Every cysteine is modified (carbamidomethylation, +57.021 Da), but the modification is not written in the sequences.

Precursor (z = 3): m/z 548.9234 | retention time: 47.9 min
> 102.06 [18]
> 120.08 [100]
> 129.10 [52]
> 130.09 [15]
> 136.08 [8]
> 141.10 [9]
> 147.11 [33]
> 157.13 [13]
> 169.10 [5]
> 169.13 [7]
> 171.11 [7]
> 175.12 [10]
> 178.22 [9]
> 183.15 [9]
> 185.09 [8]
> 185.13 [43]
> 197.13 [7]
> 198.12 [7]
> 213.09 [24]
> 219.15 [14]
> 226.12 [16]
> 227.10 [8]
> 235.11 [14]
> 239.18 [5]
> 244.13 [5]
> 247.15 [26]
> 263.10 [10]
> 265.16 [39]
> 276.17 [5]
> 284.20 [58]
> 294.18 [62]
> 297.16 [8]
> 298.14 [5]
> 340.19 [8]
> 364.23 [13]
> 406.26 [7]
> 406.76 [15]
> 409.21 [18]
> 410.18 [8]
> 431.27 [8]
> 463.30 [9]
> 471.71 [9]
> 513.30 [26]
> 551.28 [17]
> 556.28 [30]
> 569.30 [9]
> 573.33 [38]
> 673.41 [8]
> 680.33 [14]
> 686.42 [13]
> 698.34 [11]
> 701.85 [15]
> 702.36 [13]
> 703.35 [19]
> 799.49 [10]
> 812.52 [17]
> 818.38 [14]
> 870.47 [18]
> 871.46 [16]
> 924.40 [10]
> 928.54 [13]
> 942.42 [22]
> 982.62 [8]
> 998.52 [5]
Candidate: (+26.02)-EGLKDEEDFFDFK (0.85)
PTMs: an acetaldehyde adduct on the N-terminus
Monoisotopic mass: 1643.7355 Da
Precursor mass error: +7.8 ppm
Explained intensity: 45%
Bonds covered: 9 of 12
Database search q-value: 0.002
Measured neutral mass: 1643.748 Da
Order taken from the database: E1-G2, L3-D5
Ions assigned:
> 102.06 [18] (immonium E)
> 120.08 [100] (immonium F)
> 129.10 [52] (y1-H2O)
> 130.09 [15] (y1-NH3)
> 136.08 [8] (n/a)
> 141.10 [9] (n/a)
> 147.11 [33] (y1)
> 157.13 [13] (n/a)
> 169.10 [5] (n/a)
> 169.13 [7] (n/a)
> 171.11 [7] (n/a)
> 175.12 [10] (n/a)
> 178.22 [9] (n/a)
> 183.15 [9] (n/a)
> 185.09 [8] (a2)
> 185.13 [43] (n/a)
> 197.13 [7] (n/a)
> 198.12 [7] (n/a)
> 213.09 [24] (b2)
> 219.15 [14] (n/a)
> 226.12 [16] (n/a)
> 227.10 [8] (n/a)
> 235.11 [14] (n/a)
> 239.18 [5] (n/a)
> 244.13 [5] (n/a)
> 247.15 [26] (n/a)
> 263.10 [10] (n/a)
> 265.16 [39] (n/a)
> 276.17 [5] (y2-H2O)
> 284.20 [58] (n/a)
> 294.18 [62] (y2)
> 297.16 [8] (n/a)
> 298.14 [5] (n/a)
> 340.19 [8] (n/a)
> 364.23 [13] (n/a)
> 406.26 [7] (n/a)
> 406.76 [15] (n/a)
> 409.21 [18] (y3)
> 410.18 [8] (internal DFF)
> 431.27 [8] (n/a)
> 463.30 [9] (n/a)
> 471.71 [9] (b8++)
> 513.30 [26] (n/a)
> 551.28 [17] (b5-H2O)
> 556.28 [30] (y4)
> 569.30 [9] (b5)
> 573.33 [38] (n/a)
> 673.41 [8] (n/a)
> 680.33 [14] (b6-H2O)
> 686.42 [13] (n/a)
> 698.34 [11] (b6)
> 701.85 [15] (n/a)
> 702.36 [13] (n/a)
> 703.35 [19] (y5)
> 799.49 [10] (n/a)
> 812.52 [17] (n/a)
> 818.38 [14] (y6)
> 870.47 [18] (n/a)
> 871.46 [16] (n/a)
> 924.40 [10] (b8-H2O)
> 928.54 [13] (n/a)
> 942.42 [22] (b8)
> 982.62 [8] (n/a)
> 998.52 [5] (n/a)

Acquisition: Sample conditions: run type: standard; material: synthetic tryptic peptide pool. Fragmentation: HCD; instrument: Orbitrap Fusion ETD. No biological sample was used; the peptides were synthesised.